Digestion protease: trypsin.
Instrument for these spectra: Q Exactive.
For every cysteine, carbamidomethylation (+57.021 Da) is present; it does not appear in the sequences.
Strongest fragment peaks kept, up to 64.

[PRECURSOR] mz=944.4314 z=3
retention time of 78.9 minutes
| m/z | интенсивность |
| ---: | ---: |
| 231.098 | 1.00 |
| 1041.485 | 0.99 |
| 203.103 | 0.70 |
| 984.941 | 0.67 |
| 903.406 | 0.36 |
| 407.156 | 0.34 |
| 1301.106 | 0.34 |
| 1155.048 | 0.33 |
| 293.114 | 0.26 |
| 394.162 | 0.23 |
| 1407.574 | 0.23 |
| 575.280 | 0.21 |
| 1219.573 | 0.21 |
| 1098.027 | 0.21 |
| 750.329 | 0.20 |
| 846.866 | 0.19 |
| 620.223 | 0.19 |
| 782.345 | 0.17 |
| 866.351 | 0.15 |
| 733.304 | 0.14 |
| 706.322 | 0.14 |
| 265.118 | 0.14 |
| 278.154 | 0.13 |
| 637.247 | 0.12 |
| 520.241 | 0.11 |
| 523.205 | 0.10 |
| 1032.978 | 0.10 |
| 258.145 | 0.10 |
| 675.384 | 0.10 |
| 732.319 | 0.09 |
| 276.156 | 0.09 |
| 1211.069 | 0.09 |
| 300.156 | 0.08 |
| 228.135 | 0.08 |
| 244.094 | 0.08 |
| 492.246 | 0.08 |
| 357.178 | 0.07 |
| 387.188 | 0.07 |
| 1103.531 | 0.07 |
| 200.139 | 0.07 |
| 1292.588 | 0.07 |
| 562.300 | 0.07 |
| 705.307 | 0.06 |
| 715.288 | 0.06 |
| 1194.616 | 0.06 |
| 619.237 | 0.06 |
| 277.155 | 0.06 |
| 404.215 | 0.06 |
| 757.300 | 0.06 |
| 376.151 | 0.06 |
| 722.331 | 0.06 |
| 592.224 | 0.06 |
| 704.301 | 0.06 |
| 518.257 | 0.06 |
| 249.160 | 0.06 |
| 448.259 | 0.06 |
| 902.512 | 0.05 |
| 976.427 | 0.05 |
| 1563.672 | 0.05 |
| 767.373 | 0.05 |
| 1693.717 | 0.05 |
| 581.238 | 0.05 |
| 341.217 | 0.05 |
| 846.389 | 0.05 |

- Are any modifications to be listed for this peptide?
  None to report.

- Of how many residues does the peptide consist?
  It contains 23 residues.

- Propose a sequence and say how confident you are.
  1. TEYENILYLERPGCNLCMGNQEK, 0.99

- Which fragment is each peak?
  200.139 int NI-CO, 203.103 a2, 228.135 int NI, 231.098 b2, 244.094 int EN, 249.160 int LY-CO, 258.145 y2-H2O, 265.118 int EY-CO, 276.156 y2, 277.155 int LY, 293.114 int EY, 341.217 int NIL, 357.178 int ENI, 376.151 b3-H2O, 387.188 y3-NH3, 394.162 b3, 404.215 y3, 407.156 int YEN, 518.257 y4, 520.241 int YENI, 523.205 b4, 562.300 int YLER, 575.280 y5, 619.237 b5-H2O, 620.223 b5-NH3, 637.247 b5, 704.301 y12(2+), 706.322 y6, 732.319 b6-H2O, 733.304 b6-NH3, 750.329 b6, 782.345 y13(2+), 846.389 b7-NH3, 846.866 y14(2+), 866.351 y7, 903.406 y15(2+), 976.427 y16-NH3(2+), 984.941 y16(2+), 1032.978 y17-NH3(2+), 1041.485 y17(2+), 1098.027 y18(2+), 1155.048 y19(2+), 1219.573 y20(2+), 1292.588 y21-NH3(2+), 1301.106 y21(2+), 1407.574 y12, 1563.672 y13

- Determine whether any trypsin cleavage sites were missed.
  None.